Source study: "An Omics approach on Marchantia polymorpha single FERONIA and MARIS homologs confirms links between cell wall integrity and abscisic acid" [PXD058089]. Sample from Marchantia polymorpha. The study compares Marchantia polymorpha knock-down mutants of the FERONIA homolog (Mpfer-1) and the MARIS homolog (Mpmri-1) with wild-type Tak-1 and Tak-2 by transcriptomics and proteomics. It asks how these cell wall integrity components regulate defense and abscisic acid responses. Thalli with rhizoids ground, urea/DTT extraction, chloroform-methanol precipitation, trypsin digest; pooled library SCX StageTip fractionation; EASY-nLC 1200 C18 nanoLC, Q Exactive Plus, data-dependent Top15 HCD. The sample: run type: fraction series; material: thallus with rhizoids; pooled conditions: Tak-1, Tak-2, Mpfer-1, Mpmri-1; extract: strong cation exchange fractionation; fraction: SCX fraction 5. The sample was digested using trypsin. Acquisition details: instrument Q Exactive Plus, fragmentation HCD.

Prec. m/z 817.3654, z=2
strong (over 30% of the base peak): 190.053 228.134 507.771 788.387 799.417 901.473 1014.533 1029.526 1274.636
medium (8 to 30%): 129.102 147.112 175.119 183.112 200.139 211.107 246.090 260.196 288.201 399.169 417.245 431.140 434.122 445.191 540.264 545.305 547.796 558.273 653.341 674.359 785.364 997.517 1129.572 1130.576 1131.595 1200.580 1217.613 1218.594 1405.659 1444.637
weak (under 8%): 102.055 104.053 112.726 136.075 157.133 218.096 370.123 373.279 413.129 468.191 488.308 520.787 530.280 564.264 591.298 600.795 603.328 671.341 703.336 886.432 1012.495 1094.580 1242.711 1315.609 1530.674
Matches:
1) (+42.01)-M(+15.99)EDADPGWEELRK: 0.98
Precursor error: +4.4 ppm | Share of listed intensity explained: 34% | Cleavages seen: 6 of 12 | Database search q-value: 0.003 | Observed mass: 1632.716 Da | Order not fixed by the main ion series: P6-R12
Peak labels: y1 = 147.112 | y8 = 1014.533 | y8^2 = 507.771 | y9 = 1129.572 | y10^2 = 600.795 | y11 = 1315.609 | b1 = 190.053 | b3 = 434.122 | y1-H2O = 129.102 | y8-NH3 = 997.517 | b3-CH4SO = 370.123 | prec-CH4SO^2 = 785.364 | int EDAD = 431.140 | Imm-E = 102.055 | Imm-M = 104.053